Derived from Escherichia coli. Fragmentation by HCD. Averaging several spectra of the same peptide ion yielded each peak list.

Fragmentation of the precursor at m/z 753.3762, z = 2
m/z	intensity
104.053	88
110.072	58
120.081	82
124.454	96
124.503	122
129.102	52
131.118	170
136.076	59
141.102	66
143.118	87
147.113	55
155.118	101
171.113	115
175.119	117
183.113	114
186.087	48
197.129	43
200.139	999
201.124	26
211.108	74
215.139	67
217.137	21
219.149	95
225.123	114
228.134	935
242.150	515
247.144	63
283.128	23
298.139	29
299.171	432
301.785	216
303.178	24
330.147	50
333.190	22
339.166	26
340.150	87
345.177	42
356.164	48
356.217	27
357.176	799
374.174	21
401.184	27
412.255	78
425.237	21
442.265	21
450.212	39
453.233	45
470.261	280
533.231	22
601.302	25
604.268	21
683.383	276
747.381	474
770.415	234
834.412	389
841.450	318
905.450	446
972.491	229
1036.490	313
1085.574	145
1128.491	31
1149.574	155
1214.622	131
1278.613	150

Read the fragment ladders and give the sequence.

The 2+ precursor ion, m/z 753.3762, has neutral mass 1504.738 Da.

y ladder, read from the C-terminal end, beginning with water plus a proton (19.018):
y1 175.119: +156.101 = R
y2 303.178: +128.059 = Q
y3 450.212: +147.034 = M(+15.99)
y 747.381: +297.169 = a stretch that the mass alone does not identify
y 834.412: +87.031 = S
y 905.450: +71.038 = A
y 1036.490: +131.040 = M
y 1149.574: +113.084 = L/I
y 1278.613: +129.039 = E
Gap from the last y ion to MH+: 227.13 = a gap that could be A + R, or L/I + N, or Q + V

b series from the N-terminal end, starting value H+ (1.007):
b2 228.134: +227.127 = a gap that could be A + R, or L/I + N, or Q + V
b3 357.176: +129.042 = E
b4 470.261: +113.085 = L/I
b5 601.302: +131.041 = M

Putting the steps together: (227.127 Da)ELMAS(297.169 Da)M[Oxidation]QR. This is not a full sequence. Any L could be I.

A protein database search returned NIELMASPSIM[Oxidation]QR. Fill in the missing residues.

227.127 = NI (calculated 227.127)
297.169 = PSI (calculated 297.169)
Its calculated mass is 1504.738 Da, and the precursor gives 1504.738.

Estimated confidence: 99%
Ions assigned: 104.053 imm M; 175.119 y1; 183.113 int(SI-H2O); 200.139 a2; 201.124 int(SI); 211.108 b2-NH3; 228.134 b2; 303.178 y2; 339.166 b3-H2O; 340.150 b3-NH3; 356.164 int(ELM-H2O); 356.217 int(IEL); 357.176 b3; 374.174 int(ELM); 442.265 a4; 450.212 y3; 453.233 y8^2; 470.261 b4; 601.302 b5; 683.383 y6-CH4SO; 747.381 y6; 770.415 y7-CH4SO; 834.412 y7; 841.450 y8-CH4SO; 905.450 y8; 972.491 y9-CH4SO; 1036.490 y9; 1085.574 y10-CH4SO; 1149.574 y10; 1214.622 y11-CH4SO; 1278.613 y11